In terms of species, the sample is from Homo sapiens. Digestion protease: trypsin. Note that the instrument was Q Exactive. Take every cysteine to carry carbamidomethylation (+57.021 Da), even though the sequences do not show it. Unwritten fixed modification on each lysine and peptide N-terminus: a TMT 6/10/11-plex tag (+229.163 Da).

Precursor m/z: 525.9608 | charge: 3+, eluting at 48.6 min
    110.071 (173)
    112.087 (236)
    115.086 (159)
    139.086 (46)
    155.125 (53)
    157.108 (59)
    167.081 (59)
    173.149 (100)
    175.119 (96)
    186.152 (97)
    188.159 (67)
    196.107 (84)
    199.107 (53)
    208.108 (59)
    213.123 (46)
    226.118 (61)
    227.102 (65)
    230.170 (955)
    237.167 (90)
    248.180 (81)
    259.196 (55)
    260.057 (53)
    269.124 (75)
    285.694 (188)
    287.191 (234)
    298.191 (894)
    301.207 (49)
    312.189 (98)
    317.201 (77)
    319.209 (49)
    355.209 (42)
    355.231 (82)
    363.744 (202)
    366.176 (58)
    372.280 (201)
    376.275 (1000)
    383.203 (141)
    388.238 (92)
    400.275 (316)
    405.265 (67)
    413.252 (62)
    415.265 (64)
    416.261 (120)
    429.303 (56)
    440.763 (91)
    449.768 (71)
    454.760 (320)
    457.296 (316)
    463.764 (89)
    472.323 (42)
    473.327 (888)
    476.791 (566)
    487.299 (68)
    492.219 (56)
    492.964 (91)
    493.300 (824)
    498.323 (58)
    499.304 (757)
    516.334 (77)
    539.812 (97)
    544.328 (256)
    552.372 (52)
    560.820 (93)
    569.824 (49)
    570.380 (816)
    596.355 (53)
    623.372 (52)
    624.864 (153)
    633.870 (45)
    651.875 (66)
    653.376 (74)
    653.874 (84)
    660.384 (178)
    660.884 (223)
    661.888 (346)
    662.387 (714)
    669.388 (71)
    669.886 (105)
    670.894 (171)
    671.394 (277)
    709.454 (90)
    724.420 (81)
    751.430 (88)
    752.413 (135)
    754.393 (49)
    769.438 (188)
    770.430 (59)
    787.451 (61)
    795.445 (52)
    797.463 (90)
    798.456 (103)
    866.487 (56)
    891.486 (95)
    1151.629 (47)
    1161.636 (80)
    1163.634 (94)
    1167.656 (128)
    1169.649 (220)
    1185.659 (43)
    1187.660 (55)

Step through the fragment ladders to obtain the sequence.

Neutral mass 1574.861 Da (precursor m/z 525.9608, 3+).

y ions read from the C-terminal end; the starting point is water plus a proton (19.018):
y1 376.275: +357.257 = K(+229.16)
y2 473.327: +97.052 = P
y3 570.380: +97.053 = P
The last y ion falls 1005.49 short of MH+, which corresponds to an unread stretch

The b ions, taken from the N-terminus, build up from a proton (1.007):
b1 287.191: +286.184 = G with the terminal +229.16
b2 400.275: +113.084 = L/I
b3 457.296: +57.021 = G

b 457.296 plus y 570.380 differs from the neutral mass plus two protons by 549.20 = an unread stretch

The steps fix GLG(549.20 Da)PPK, where a mass stands for residues that they leave open. Leu and Ile weigh the same, so both are written L.

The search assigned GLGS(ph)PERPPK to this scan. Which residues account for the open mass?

S(ph)PER weighs 549.195, for the gap of 549.20.
Its calculated mass is 1574.859 Da, and the precursor gives 1574.861.

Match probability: 99%
Assignments: 112.087: immonium R-17; 230.170: tag ion; 237.167: y2^2+; 259.196: a1; 285.694: y3^2+; 287.191: b1; 355.231: y4-17^2+; 363.744: y4^2+; 372.280: a2; 376.275: y1; 383.203: int PER; 400.275: b2; 429.303: a3; 454.760: b7-98^2+; 457.296: b3; 473.327: y2; 476.791: y6^2+; 493.300: prec-98^3+; 539.812: y8-98^2+; 552.372: y3-18; 570.380: y3; 596.355: y9-98^2+; 623.372: b5-98; 709.454: y4-17; 752.413: b6-98